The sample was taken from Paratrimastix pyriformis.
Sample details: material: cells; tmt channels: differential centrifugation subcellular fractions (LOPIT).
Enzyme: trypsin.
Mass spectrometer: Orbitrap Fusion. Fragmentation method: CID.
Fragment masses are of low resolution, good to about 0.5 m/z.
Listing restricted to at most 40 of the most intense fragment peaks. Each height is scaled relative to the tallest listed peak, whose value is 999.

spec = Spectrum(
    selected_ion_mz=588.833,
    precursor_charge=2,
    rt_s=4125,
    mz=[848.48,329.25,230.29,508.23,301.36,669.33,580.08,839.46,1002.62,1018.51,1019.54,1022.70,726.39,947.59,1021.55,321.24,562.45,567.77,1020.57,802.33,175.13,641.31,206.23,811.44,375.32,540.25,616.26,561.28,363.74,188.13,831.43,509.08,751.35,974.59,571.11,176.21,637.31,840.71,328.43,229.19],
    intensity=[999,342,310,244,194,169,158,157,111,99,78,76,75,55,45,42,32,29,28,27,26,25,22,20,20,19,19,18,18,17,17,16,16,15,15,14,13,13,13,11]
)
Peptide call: [TMT6plex]-VPNEGLYR
Probability: 99%
Molecular formula: C50[13C]4H86N13[15N]O15
Backbone bonds with an ion: 5 of 7
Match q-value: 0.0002
Fragment ions:
848.48	y7
329.25	b1
508.23	y4
301.36	a1
669.33	b4
580.08	parent-18^2
839.46	b6
1002.62	b7
726.39	b5
321.24	y2-17
175.13	y1
641.31	a4
811.44	a6
509.08	y4+i